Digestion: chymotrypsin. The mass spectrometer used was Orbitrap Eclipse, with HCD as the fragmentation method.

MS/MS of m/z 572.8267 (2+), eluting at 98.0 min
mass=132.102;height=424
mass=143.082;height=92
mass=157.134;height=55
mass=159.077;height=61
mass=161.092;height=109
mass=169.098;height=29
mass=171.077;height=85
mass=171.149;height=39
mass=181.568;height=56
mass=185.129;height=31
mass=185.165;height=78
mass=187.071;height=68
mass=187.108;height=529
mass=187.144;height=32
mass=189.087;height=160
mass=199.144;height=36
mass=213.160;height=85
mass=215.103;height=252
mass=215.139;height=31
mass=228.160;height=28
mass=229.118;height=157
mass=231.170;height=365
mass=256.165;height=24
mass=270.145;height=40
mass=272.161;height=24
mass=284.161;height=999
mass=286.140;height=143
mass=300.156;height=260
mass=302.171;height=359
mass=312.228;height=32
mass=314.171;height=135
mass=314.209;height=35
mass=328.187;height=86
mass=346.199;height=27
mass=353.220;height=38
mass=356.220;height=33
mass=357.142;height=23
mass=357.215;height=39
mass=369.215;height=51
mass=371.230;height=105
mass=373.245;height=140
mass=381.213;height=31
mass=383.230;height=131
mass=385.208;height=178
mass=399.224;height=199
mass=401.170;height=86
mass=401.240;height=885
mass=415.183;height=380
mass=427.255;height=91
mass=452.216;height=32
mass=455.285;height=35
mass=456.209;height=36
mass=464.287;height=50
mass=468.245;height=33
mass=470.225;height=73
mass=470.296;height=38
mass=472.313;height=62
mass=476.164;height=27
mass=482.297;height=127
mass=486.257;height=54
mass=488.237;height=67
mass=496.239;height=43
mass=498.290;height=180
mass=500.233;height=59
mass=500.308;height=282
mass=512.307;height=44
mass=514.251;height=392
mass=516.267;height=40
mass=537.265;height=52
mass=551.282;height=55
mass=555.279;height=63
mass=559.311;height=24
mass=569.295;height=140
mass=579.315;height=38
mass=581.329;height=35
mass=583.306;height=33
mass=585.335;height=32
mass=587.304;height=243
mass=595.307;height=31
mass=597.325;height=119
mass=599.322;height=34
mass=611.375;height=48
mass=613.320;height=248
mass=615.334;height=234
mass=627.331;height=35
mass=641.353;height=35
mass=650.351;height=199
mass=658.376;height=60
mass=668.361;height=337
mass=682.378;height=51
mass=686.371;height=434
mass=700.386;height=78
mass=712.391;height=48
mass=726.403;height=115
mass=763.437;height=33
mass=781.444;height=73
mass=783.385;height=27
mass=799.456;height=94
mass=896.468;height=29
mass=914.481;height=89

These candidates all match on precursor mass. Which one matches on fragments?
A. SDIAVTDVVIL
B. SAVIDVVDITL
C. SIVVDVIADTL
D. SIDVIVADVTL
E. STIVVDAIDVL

E, i.e. STIVVDAIDVL.

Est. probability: 99%
Peak labels: 132.10 = y1, 157.13 = AI-CO internal, 159.08 = DA-CO internal, 161.09 = a2, 171.08 = b2-H2O, 171.15 = VV-CO internal, 185.13 = AI internal, 187.07 = DA internal, 187.11 = VD-CO internal, 187.14 = TI-CO internal, 189.09 = b2, 199.14 = VV internal, 213.16 = y2-H2O, 215.10 = VD internal, 215.14 = TI internal, 229.12 = ID internal, 231.17 = y2, 284.16 = b3-H2O, 286.14 = VDA internal, 300.16 = DAI internal, 302.17 = b3, 312.23 = IVV internal, 314.17 = VVD internal, 314.21 = TIV internal, 328.19 = y3-H2O, 346.20 = y3, 373.25 = a4, 383.23 = b4-H2O, 385.21 = VVDA internal, 399.22 = VDAI internal, 401.24 = b4, 415.18 = DAID internal, 427.26 = IVVD internal, 472.31 = a5, 482.30 = b5-H2O, 500.31 = b5, 512.31 = y5-H2O, 597.33 = b6-H2O, 615.33 = b6, 627.33 = y6-H2O, 658.38 = a7, 668.36 = b7-H2O, 686.37 = b7, 726.40 = y7-H2O, 781.44 = b8-H2O, 799.46 = b8, 896.47 = b9-H2O, 914.48 = b9